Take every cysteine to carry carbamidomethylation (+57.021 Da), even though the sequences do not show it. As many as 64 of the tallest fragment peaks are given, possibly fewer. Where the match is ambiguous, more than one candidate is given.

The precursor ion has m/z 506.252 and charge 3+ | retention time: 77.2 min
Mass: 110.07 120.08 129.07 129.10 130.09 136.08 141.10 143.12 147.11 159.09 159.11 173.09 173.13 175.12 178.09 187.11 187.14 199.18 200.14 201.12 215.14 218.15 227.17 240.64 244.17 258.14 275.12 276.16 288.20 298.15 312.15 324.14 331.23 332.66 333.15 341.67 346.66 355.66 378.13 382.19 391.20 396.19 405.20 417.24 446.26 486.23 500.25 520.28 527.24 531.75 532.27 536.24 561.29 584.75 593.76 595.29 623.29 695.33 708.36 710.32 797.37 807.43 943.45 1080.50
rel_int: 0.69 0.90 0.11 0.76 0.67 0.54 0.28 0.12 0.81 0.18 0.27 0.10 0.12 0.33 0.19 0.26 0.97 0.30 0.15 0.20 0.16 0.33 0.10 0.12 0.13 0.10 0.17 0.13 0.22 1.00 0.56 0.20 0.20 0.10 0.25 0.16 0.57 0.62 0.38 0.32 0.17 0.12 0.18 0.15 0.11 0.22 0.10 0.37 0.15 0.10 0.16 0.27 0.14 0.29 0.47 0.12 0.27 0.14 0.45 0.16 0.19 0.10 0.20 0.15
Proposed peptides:
1) DVRDHSVFDDLAK: 99%
Modifications: none
Elemental formula: C65H101N19O23
Theoretical neutral mass: 1515.7318 Da
Share of listed intensity explained: 55%
Bond coverage: 9 of 12
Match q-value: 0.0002
Protein's organism: Caenorhabditis elegans
Residues whose order the peaks leave open: D1-D4
Matched peaks: immonium H 110.07 | immonium F 120.08 | y1-H2O 129.10 | y1-NH3 130.09 | y1 147.11 | a2 187.11 | y2-H2O 200.14 | y2-NH3 201.12 | y2 218.15 | b5^2+ 312.15 | y3 331.23 | b6-H2O^2+ 346.66 | b6^2+ 355.66 | internal FDD 378.13 | b7-H2O^2+ 396.19 | b7^2+ 405.20 | y4 446.26 | b4 486.23 | parent-H2O^3+ 500.25 | b9-H2O^2+ 527.24 | b9^2+ 536.24 | y5 561.29 | b10-H2O^2+ 584.75 | b10^2+ 593.76 | a5 595.29 | b5 623.29 | y6 708.36 | b6 710.32 | y7 807.43

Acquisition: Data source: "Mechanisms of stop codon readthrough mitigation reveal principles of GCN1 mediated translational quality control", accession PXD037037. The study's record names Caenorhabditis elegans and Homo sapiens. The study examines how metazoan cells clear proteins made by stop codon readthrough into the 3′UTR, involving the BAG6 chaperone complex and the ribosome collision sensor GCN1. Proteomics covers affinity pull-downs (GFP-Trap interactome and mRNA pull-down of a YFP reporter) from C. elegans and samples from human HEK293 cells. Proteolysis was carried out with trypsin. Fragmentation: HCD; instrument: Q Exactive HF.